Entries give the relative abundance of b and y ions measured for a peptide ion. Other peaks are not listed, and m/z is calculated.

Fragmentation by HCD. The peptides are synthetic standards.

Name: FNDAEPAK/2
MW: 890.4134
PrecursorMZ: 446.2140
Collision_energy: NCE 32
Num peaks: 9
147.113 150 y_1+
218.150 90 y_2+
262.119 130 b_2+
315.203 999 y_3+
377.146 60 b_3+
444.245 80 y_4+
515.282 190 y_5+
630.309 420 y_6+
744.352 400 y_7+

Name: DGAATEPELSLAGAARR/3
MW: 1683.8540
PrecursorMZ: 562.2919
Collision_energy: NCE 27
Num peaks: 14
173.056 240 b_2+
175.119 20 y_1+
244.093 390 b_3+
315.130 100 b_4+
401.238 10 y_8++
416.178 30 b_5+
457.780 20 y_9++
522.301 10 y_10++
545.220 20 b_6+
570.828 819 y_11++
635.349 360 y_12++
685.873 999 y_13++
721.392 789 y_14++
756.910 80 y_15++

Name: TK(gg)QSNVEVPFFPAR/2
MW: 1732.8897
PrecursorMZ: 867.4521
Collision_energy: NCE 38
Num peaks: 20
175.119 180 y_1+
246.156 20 y_2+
343.209 330 y_3+
344.193 160 b_2+
472.251 130 b_3+
490.277 120 y_4+
559.283 20 b_4+
637.346 40 y_5+
673.326 20 b_5+
734.398 999 y_6+
772.395 20 b_6+
833.467 360 y_7+
901.437 10 b_7+
962.509 420 y_8+
1061.578 170 y_9+
1175.621 180 y_10+
1244.627 30 b_10+
1262.653 470 y_11+
1390.711 350 y_12+
1391.695 150 b_11+

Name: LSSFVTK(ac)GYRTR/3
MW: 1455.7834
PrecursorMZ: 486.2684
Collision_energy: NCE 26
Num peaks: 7
201.123 100 b_2+
411.733 20 y_6++
462.257 140 y_7++
511.791 250 y_8++
585.325 200 y_9++
628.841 999 y_10++
672.357 839 y_11++

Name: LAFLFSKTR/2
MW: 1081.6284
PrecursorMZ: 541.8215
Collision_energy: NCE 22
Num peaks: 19
175.119 40 y_1+
185.128 170 b_2+
276.167 60 y_2+
319.685 10 y_5++
332.197 330 b_3+
376.227 80 y_6++
404.262 50 y_3+
445.281 130 b_4+
449.761 999 y_7++
485.279 290 y_8++
491.294 240 y_4+
592.349 50 b_5+
638.362 500 y_5+
679.381 20 b_6+
751.446 210 y_6+
807.476 20 b_7+
898.515 180 y_7+
908.524 20 b_8+
969.552 30 y_8+

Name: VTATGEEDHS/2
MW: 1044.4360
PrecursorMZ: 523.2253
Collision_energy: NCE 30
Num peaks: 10
201.123 539 b_2+
243.109 180 y_2+
358.136 80 y_3+
387.649 50 y_7++
487.178 70 y_4+
616.221 80 y_5+
673.242 430 y_6+
774.290 619 y_7+
845.327 999 y_8+
946.375 470 y_9+

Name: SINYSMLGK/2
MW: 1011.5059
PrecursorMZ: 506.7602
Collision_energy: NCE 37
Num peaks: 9
147.113 240 y_1+
201.123 669 b_2+
204.134 919 y_2+
315.166 180 b_3+
317.218 909 y_3+
448.259 430 y_4+
535.291 729 y_5+
698.354 360 y_6+
812.397 999 y_7+

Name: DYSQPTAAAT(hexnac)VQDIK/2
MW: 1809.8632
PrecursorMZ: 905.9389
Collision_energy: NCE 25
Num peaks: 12
147.113 70 y_1+
260.197 70 y_2+
279.098 999 b_2+
366.130 360 b_3+
375.224 50 y_3+
494.188 410 b_4+
503.282 190 y_4+
591.241 40 b_5+
602.351 160 y_5+
763.326 180 b_7+
834.363 160 b_8+
906.478 539 y_6+

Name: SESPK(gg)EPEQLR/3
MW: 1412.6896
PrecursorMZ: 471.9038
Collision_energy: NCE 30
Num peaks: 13
175.119 70 y_1+
217.082 509 b_2+
288.203 60 y_2+
304.114 90 b_3+
321.682 340 y_5++
416.262 190 y_3+
507.272 70 y_7++
545.304 160 y_4+
555.799 759 y_8++
599.315 300 y_9++
642.357 999 y_5+
771.400 230 y_6+
1013.537 70 y_7+

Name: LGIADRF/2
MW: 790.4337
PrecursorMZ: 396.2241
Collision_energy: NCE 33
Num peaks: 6
171.113 120 b_2+
322.187 220 y_2+
437.214 100 y_3+
508.251 629 y_4+
621.336 230 y_5+
678.357 999 y_6+

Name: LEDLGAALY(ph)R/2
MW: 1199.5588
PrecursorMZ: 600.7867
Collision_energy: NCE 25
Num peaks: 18
175.119 30 y_1+
243.134 370 b_2+
358.161 569 b_3+
418.149 100 y_2+
422.210 20 y_7++
471.245 90 b_4+
479.723 30 y_8++
528.266 40 b_5+
531.233 200 y_3+
544.245 30 y_9++
599.304 60 b_6+
602.270 400 y_4+
670.341 30 b_7+
673.307 240 y_5+
730.328 999 y_6+
843.412 240 y_7+
958.439 639 y_8+
1087.482 70 y_9+

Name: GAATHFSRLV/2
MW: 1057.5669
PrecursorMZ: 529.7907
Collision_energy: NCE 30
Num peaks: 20
118.086 80 y_1+
129.066 140 b_2+
200.103 220 b_3+
231.170 40 y_2+
301.151 130 b_4+
379.719 879 y_6++
387.271 50 y_3+
414.709 360 b_8++
430.243 629 y_7++
438.210 190 b_5+
465.761 440 y_8++
471.251 260 b_9++
474.303 400 y_4+
501.280 140 y_9++
585.278 90 b_6+
621.372 999 y_5+
758.431 759 y_6+
828.411 30 b_8+
859.478 290 y_7+
930.516 110 y_8+